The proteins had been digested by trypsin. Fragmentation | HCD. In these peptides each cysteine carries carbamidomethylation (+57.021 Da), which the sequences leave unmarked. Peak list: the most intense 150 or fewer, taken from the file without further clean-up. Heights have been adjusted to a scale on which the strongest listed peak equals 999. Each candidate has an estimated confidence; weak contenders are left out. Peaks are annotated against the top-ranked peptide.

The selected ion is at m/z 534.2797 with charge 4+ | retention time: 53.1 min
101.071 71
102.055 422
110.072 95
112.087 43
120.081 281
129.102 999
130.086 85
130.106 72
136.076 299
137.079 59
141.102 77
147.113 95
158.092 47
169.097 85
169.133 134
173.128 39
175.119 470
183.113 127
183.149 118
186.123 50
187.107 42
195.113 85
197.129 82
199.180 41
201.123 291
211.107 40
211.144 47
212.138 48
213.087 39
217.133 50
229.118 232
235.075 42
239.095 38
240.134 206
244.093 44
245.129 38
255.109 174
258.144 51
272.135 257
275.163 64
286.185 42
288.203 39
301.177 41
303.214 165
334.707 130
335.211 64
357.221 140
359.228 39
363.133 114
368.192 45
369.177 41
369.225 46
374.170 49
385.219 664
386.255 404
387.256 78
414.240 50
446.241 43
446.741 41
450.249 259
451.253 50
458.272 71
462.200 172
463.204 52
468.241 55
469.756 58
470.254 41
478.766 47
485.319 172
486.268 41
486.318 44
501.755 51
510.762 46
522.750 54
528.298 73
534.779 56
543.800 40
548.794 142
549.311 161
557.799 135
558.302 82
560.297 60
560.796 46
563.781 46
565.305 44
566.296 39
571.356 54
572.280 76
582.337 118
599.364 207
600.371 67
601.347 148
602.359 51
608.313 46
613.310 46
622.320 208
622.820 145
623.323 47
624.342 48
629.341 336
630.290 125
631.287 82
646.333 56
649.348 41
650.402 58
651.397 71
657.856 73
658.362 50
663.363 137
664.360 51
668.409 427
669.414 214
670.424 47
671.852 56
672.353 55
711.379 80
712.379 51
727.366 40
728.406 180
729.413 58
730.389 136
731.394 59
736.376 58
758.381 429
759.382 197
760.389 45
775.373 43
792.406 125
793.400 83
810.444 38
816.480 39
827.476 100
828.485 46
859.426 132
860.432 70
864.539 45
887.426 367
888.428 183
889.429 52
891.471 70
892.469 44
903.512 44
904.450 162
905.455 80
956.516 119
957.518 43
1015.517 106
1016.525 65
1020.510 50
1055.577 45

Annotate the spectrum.
y1 +R 175.12
y2 +K 303.21
y3 +M[Oxidation] 450.25
y4^2 +V 275.16
y5 +N 663.36
y6 +E 792.41
y7 +V 891.47
y7^2 446.24
y8 +E 1020.51
y8^2 510.76
y9^2 +V 560.30
y10^2 +K 624.34
b2 +DR 272.14
b3 +L 385.22
b5 +PF 629.34
b6 +E 758.38
b7 +E 887.43
b8 +K 1015.52
b9^2 +V 557.80
b10^2 +E 622.32
b11^2 +V 671.85
b12^2 +E 736.38
y1-NH3 158.09
y2-NH3 286.19
y4-CH4SO 485.32
y5-CH4SO 599.36
y5-NH3 646.33
y6-CH4SO 728.41
y6-NH3 775.37
y7-CH4SO 827.48
y7-CH4SO^2 414.24
y8-CH4SO 956.52
y8-H2O^2 501.76
y9-CH4SO 1055.58
y9-CH4SO^2 528.30
b2-NH3 255.11
b3-NH3 368.19
b9-H2O^2 548.79
b10-H2O^2 613.31
b12-H2O^2 727.37
a3 357.22
a5 601.35
a6 730.39
a7 859.43
int(PFE) 374.17
imm. E 102.06
imm. R-NH3 112.09
imm. F 120.08
y7^2 M+1 446.74
y3 M+1 451.25
y4-CH4SO M+1 486.32
b9^2 M+1 558.30
y9^2 M+1 560.80
y5-CH4SO M+1 600.37
b10^2 M+1 622.82
b10^2 M+2 623.32
b11^2 M+1 672.35
y6-CH4SO M+1 729.41
a6 M+1 731.39
b6 M+1 759.38
b6 M+2 760.39
y7-CH4SO M+1 828.49
a7 M+1 860.43
b7 M+1 888.43
b7 M+2 889.43
y7 M+1 892.47
y8-CH4SO M+1 957.52
b8 M+1 1016.53

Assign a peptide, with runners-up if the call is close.
1. DRLPFEEKVEVENVM[Oxidation]KR (confidence 0.99)

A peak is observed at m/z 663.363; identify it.
m/z 663.363: y5, the last 5 residues (NVMKR), charge 1+.

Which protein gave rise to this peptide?
Supervillin (SVIL, O95425), residues 1033 to 1049.